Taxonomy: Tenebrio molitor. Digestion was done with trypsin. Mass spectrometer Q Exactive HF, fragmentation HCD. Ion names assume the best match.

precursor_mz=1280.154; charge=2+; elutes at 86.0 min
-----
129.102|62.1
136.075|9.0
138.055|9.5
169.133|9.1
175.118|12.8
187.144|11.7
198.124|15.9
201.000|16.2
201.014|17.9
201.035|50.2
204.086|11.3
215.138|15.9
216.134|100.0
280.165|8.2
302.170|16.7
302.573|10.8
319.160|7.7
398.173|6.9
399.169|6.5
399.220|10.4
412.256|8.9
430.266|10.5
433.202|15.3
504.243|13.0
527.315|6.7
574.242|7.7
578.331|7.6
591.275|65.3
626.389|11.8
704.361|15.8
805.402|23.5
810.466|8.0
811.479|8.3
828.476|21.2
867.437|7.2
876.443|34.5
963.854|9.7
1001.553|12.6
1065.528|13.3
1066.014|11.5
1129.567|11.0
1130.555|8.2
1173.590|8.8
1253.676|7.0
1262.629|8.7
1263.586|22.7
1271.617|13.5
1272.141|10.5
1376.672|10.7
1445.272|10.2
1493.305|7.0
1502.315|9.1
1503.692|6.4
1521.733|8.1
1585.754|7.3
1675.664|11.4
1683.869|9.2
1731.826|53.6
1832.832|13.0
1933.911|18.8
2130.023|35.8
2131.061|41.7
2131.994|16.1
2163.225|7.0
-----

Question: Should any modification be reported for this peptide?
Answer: Yes. Modification list: carbamidomethylation on C13.

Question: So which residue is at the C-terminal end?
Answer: Lysine, symbol K.

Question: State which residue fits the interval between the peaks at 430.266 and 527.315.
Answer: gap=97.049; residue=proline (P); residue mass=97.053

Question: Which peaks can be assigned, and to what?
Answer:
129.10: y1-H2O
187.14: a2
198.12: int(SK-H2O)
215.14: b2
216.13: int(SK)
302.17: b3
319.16: y3
399.22: int(PVTT)
412.26: b4-H2O
430.27: b4
433.20: y4
504.24: y5
527.32: b5
574.24: y6-NH3
591.28: y6
626.39: b6
704.36: y7
805.40: y8
810.47: b8-H2O
828.48: b8
876.44: y9
1065.53: y20++
1129.57: y21++
1263.59: y12
1271.62: precursor-NH3++
1376.67: y13
1683.87: b15
1731.83: y16
1933.91: y18
2130.02: y20

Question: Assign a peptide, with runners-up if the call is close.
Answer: {"TLSKPVTTPEEIC[Carbamidomethyl]QVATISANGDK": "99%"}